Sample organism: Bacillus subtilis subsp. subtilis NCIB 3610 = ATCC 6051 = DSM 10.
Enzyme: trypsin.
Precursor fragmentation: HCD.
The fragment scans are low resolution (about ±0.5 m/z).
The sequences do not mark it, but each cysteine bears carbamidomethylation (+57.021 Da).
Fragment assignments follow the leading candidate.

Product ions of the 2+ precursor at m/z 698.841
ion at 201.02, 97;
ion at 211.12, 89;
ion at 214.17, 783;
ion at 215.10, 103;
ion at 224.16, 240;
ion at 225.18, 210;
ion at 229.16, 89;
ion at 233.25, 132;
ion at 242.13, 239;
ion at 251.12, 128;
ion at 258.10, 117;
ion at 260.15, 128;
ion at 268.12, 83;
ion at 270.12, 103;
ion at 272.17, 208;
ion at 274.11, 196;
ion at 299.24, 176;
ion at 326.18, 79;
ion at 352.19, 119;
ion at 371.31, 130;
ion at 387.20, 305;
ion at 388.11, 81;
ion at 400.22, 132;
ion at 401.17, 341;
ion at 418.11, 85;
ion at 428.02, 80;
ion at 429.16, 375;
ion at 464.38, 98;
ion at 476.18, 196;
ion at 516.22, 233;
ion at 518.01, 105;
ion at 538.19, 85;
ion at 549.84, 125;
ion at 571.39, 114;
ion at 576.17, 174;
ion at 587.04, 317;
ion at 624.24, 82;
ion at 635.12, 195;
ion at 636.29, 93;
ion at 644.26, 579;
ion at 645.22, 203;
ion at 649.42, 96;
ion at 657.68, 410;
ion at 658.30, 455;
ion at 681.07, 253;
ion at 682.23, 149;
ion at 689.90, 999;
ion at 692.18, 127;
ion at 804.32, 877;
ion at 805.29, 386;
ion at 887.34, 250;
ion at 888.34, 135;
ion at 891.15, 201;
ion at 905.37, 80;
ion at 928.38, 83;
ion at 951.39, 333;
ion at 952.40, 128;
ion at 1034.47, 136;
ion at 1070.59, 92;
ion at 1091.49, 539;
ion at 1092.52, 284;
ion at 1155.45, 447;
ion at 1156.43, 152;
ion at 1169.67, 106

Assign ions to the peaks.
214.17 a2, 224.16 b2-H2O, 242.13 b2, 274.11 y2, 299.24 b3, 387.20 y3, 388.11 y3 13C, 418.11 a4, 429.16 b4-NH3, 476.18 y8 2+, 516.22 y4, 549.84 y9 2+, 576.17 b5-NH3, 644.26 y6, 645.22 y6 13C, 689.90 parent-H2O 2+, 804.32 y7, 805.29 y7 13C, 951.39 y8, 952.40 y8 13C, 1155.45 y10, 1156.43 y10 13C

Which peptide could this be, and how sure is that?
QLGFM[+15.9949]CGAELVR
Estimated confidence: 99%

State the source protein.
L-Lysine--8-amino-7-oxononanoate transaminase (bioK, P53555), residues 369 to 380.

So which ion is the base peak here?
You are looking at parent-H2O 2+ at m/z 689.90, which corresponds to the whole peptide after loss of water.

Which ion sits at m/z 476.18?
That peak, m/z 476.18, is y8 2+: the last 8 residues (MCGAELVR), charge 2+.

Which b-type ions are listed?
b2 and b3.